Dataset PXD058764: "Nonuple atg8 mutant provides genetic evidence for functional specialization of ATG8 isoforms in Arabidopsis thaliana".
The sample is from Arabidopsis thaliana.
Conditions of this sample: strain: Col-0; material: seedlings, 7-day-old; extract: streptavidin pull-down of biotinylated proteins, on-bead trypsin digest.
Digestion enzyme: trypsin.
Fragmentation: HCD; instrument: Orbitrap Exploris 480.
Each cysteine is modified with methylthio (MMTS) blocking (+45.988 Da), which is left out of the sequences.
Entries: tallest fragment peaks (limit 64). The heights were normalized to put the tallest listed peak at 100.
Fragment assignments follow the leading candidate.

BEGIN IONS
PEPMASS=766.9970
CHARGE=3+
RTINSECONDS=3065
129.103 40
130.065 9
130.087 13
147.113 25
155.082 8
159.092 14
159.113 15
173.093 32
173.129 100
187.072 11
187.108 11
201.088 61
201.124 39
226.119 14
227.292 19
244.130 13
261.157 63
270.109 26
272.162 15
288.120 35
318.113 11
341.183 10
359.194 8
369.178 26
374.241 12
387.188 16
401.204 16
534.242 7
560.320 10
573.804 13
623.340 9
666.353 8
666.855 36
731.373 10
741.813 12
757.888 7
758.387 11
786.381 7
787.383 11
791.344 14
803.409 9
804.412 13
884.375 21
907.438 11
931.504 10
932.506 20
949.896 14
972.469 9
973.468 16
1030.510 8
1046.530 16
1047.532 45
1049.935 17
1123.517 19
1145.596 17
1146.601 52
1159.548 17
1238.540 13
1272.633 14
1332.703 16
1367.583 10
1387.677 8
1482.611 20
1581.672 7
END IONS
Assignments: y1 at 147.113 | y4 at 534.242 | y8 at 907.438 | y10 at 1123.517 | y11 at 1238.540 | y12 at 1367.583 | y13 at 1482.611 | y13 2+ at 741.813 | y14 at 1581.672 | y14 2+ at 791.344 | y16 2+ at 884.375 | y17 2+ at 949.896 | y19 2+ at 1049.935 | b2 at 201.124 | b3 at 272.162 | b4 at 401.204 | y1-H2O at 129.103 | y1-NH3 at 130.087 | y3-H2O at 387.188 | a2 at 173.129 | EMG internal at 318.113
Candidate: SIAEMGEVDEDSESSAKEEEK
Estimated confidence: confident
Precursor error: -0.1 ppm | Explained intensity: 36% | Backbone bonds with an ion: 12 of 20 | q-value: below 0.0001